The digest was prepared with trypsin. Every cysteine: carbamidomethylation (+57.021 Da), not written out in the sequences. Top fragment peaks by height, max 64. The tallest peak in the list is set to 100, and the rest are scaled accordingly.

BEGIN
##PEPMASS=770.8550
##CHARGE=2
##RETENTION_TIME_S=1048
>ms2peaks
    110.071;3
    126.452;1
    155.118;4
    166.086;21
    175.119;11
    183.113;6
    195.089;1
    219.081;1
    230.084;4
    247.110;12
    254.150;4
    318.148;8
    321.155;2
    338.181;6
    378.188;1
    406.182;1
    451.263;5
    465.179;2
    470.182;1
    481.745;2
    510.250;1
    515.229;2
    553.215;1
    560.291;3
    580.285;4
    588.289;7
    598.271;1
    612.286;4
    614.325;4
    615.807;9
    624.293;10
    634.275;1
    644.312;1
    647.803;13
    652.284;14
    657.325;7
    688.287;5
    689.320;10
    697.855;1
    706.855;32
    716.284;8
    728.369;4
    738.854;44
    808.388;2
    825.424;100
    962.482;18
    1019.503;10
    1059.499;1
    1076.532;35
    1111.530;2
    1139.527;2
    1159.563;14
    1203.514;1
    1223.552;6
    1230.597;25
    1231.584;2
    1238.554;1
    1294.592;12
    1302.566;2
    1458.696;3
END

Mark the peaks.
175.119 y1 +R; 338.181 y2 +Y; 451.263 y3 +L; 614.325 y4 +Y; 728.369 y5 +N; 825.424 y6 +P; 962.482 y7 +H; 481.745 y7^2+; 1019.503 y8 +G; 510.250 y8^2+; 1076.532 y9 +G; 1223.552 y10 +M(+15.99); 612.286 y10^2+; 1294.592 y11 +A; 647.803 y11^2+; 247.110 b2 +VM(+15.99); 318.148 b3 +A; 465.179 b4 +M(+15.99); 716.284 b7 +GGH; 1203.514 b11; 321.155 y2-NH3; 808.388 y6-NH3; 1059.499 y9-NH3; 1159.563 y10-CH4SO; 580.285 y10-CH4SO^2+; 1230.597 y11-CH4SO; 615.807 y11-CH4SO^2+; 183.113 b2-CH4SO; 254.150 b3-CH4SO; 515.229 b6-CH4SO; 652.284 b7-CH4SO; 1139.527 b11-CH4SO; 688.287 a7; 738.854 prec-CH4SO^2+; 195.089 internal GH; 219.081 internal M(+15.99)A; 406.182 internal GHPN; 110.071 immonium H

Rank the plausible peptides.
VM(+15.99)AM(+15.99)GGHPNYLYR
Assignment confidence: firm, 99%
Other contenders: none close

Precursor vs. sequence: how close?
The m/z should be 770.8554 in theory, so the error is -0.5 ppm.

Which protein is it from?
Protein phosphatase PP2A regulatory subunit A (SMACR_01919, A0A8S8ZHQ9), residues 485 to 497.

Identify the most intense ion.
You are looking at y6 at m/z 825.424, which corresponds to the last 6 residues (PNYLYR), charge 1+.

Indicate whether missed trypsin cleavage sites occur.
No missed cleavages.